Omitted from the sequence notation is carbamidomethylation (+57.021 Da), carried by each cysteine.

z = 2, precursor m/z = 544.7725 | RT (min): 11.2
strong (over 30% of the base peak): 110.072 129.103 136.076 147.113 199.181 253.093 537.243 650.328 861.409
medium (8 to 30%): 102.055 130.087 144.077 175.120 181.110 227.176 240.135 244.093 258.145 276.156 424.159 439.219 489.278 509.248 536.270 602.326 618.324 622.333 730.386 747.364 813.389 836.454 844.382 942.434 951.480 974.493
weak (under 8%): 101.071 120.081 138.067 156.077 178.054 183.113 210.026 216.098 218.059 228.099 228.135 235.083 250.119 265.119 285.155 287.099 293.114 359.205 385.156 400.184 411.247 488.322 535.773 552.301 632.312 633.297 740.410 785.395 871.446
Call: HDGNLLYEK
Estimated probability: 99%
PTMs: none
Explained intensity: 68%
Source protein: Transmembrane protein (PF3D7_0213200, O96213)
Location: 112-120
Protein's organism: Plasmodium falciparum
Neutral mass: 1087.530 Da
Order taken from the database: G3-N4
Interpreted peaks: 102.055 = imm(E), 110.072 = imm(H), 129.103 = y1-18, 130.087 = y1-17, 136.076 = imm(Y), 147.113 = y1, 199.181 = internal-LL-28, 227.176 = internal-LL, 228.135 = internal-NL, 235.083 = b2-18, 253.093 = b2, 258.145 = y2-18, 265.119 = internal-YE-28, 276.156 = y2, 285.155 = internal-GNL, 287.099 = internal-DGN, 293.114 = internal-YE, 400.184 = internal-DGNL, 424.159 = b4, 439.219 = y3, 509.248 = a5, 535.773 = parent-18(2+), 537.243 = b5, 552.301 = y4, 622.333 = a6, 632.312 = b6-18, 633.297 = b6-17, 650.328 = b6, 785.395 = a7, 813.389 = b7, 836.454 = y7, 942.434 = b8, 951.480 = y8

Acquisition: Sampled organism(s): Plasmodium falciparum 3D7. Experimental condition: strain: 3D7; material: gametocytes; extract: acid-extracted histones, in-gel digest. The proteins underwent trypsin digestion. The instrument was Q Exactive Plus.